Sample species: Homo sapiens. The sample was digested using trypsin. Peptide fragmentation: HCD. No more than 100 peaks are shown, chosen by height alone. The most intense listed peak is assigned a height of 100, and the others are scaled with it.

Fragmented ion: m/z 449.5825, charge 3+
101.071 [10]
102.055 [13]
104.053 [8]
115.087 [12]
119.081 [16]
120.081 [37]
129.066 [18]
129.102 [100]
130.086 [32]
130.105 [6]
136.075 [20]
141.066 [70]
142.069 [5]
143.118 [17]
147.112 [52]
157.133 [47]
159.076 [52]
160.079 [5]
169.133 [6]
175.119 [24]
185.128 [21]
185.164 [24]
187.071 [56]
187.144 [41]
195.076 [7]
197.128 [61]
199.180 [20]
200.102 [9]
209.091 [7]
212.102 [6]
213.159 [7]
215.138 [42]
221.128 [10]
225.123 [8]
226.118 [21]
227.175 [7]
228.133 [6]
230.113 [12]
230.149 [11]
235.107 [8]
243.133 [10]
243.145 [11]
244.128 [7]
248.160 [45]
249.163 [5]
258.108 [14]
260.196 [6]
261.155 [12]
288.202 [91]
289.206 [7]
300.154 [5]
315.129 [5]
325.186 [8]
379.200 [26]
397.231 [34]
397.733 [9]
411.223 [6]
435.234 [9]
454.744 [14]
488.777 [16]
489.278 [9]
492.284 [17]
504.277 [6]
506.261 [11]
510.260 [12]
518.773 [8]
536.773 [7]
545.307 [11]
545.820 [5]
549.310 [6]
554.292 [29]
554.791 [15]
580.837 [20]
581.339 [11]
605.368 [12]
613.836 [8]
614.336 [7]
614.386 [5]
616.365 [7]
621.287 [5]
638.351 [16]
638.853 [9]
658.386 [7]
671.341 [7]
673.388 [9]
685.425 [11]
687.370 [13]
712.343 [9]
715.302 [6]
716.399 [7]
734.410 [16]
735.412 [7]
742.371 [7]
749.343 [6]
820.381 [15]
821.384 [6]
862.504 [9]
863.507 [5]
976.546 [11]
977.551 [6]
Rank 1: ADALNKELLMTK (prob. 99%)
Modifications: none | Mass error: -1.4 ppm | Explained intensity: 37% | Backbone bonds with an ion: 11 of 11 | From protein: Rab GTPase-activating protein 1 (RABGAP1, Q9Y3P9) | Location: 881-892 | Neutral mass: 1345.726 Da
Fragment assignments: y1 147.112, y2 248.160, y3 379.200, y4 492.284, y5 605.368, y6 734.410, y7 862.504, y8 976.546, y8++ 488.777, y10++ 580.837, y11++ 638.351, b2 187.071, b3 258.108, b7 742.371, y1-H2O 129.102, y1-NH3 130.086, y2-H2O 230.149, y6-H2O 716.399, a2 159.076, a3 230.113, int. DAL 300.154, immonium E 102.055, immonium M 104.053, y1-H2O isotope 130.105, a2 isotope 160.079, y2 isotope 249.163, y8++ isotope 489.278, y10++ isotope 581.339, y11++ isotope 638.853, y6 isotope 735.412, y7 isotope 863.507, y8 isotope 977.551